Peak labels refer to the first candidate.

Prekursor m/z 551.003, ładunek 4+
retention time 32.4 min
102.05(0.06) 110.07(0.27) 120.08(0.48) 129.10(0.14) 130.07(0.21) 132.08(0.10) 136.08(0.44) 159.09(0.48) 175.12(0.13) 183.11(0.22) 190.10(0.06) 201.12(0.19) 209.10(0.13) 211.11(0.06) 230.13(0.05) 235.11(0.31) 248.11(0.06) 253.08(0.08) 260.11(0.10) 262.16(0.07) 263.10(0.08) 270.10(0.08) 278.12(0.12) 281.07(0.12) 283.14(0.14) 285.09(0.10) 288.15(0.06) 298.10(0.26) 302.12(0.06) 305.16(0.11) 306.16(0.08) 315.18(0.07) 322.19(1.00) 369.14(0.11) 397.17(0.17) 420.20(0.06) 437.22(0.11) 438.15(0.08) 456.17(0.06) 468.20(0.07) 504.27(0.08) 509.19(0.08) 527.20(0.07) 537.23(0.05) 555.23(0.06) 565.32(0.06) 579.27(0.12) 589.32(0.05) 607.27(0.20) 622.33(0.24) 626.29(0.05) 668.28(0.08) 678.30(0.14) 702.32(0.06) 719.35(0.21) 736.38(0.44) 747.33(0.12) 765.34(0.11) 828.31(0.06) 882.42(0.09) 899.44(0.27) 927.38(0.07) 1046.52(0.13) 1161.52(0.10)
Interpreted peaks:
102.05	a1
110.07	imm(H)
120.08	imm(F)
136.08	imm(Y)
159.09	imm(W)
175.12	y1
201.12	a2
209.10	int HA
211.11	b2-H2O
235.11	int DF-CO
263.10	int DF
270.10	int C[Carbamidomethyl]H-CO
298.10	int C[Carbamidomethyl]H
302.12	int WD
305.16	y2-NH3
322.19	y2
369.14	int C[Carbamidomethyl]HA
437.22	y3
456.17	int C[Carbamidomethyl]HAS
468.20	int VC[Carbamidomethyl]HA
565.32	y4
607.27	b5-H2O
622.33	y5
678.30	b6-H2O
719.35	y6-NH3
736.38	y6
765.34	b7-H2O
882.42	y7-NH3
899.44	y7
1046.52	y8
1161.52	y9
Ranking:
#1 EVVC[Carbamidomethyl]HASAWDFYNGKDFR - secure
PTMs: carbamidomethylation on C4
Monoisotopic mass: 2199.9796 Da
Intensity explained: 68%
Backbone bonds with an ion: 9 of 17
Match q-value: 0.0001
Observed mass: 2199.983 Da

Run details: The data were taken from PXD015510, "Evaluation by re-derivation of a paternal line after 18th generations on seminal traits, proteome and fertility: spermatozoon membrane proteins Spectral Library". The sample analysed here came from Oryctolagus cuniculus cuniculus. The study asks whether 18 generations of selection for daily growth in a paternal rabbit line changed seminal traits, seminal plasma and sperm proteome, and fertility, comparing two groups re-derived from vitrified embryos. This dataset is the spectral library for spermatozoon membrane proteins, built from a pool of all membrane samples. Recorded for this sample: strain: paternal line R; material: spermatozoa. The digesting enzyme was trypsin. Instrument = TripleTOF 5600.